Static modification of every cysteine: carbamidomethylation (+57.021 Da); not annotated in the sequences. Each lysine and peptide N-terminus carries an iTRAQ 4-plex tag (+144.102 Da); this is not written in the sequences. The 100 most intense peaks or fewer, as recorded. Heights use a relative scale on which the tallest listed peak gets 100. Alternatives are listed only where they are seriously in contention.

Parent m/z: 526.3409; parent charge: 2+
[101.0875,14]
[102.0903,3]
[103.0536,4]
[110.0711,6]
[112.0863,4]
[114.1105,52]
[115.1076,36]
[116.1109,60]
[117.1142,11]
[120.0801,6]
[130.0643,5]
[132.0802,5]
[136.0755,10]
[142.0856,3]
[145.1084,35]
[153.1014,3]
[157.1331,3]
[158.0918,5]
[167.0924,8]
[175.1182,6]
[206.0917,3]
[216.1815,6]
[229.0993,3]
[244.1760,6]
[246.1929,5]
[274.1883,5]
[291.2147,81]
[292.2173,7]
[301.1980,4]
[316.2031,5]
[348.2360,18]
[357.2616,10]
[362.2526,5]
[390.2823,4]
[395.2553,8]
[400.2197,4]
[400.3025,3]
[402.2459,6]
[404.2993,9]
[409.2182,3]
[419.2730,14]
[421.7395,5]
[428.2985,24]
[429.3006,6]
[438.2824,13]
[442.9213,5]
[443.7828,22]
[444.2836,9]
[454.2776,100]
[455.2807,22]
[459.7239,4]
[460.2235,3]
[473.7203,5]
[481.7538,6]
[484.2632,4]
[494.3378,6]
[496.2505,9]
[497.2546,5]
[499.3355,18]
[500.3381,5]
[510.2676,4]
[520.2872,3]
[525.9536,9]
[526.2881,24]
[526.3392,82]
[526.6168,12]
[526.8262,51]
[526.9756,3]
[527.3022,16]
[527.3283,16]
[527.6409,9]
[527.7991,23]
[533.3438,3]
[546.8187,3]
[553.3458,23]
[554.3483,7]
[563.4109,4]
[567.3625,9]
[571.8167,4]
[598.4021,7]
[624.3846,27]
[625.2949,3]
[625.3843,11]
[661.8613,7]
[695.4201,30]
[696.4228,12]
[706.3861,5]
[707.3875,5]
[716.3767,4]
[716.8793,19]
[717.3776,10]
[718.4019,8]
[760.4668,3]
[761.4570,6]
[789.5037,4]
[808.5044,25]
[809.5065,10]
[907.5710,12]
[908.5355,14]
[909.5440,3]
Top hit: VLAAVYK
Reliability: very strong, 99%
Formula: C45[13C]6H86N10[15N]2O11
Share of listed intensity explained: 57%
Backbone bonds with an ion: 6 of 6
Observed mass: 1050.667 Da
Residues whose order the peaks leave open: none
What each peak is:
114.1105	reporter
115.1076	reporter
116.1109	reporter
117.1142	reporter
136.0755	imm Y
145.1084	tag ion
216.1815	a(1)
244.1760	b(1)
274.1883	y(1)-NH3
291.2147	y(1)
292.2173	y(1) isotope
357.2616	b(2)
400.3025	a(3)
428.2985	b(3)
429.3006	b(3) isotope
454.2776	y(2)
455.2807	y(2) isotope
499.3355	b(4)
500.3381	b(4) isotope
526.3392	precursor^2
553.3458	y(3)
554.3483	y(3) isotope
598.4021	b(5)
624.3846	y(4)
625.3843	y(4) isotope
695.4201	y(5)
696.4228	y(5) isotope
808.5044	y(6)
809.5065	y(6) isotope

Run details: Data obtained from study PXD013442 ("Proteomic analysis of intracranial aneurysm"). The sample under study is from Homo sapiens. Enzyme used for proteolysis: trypsin. MS instrument: LTQ Orbitrap | fragmentation: HCD.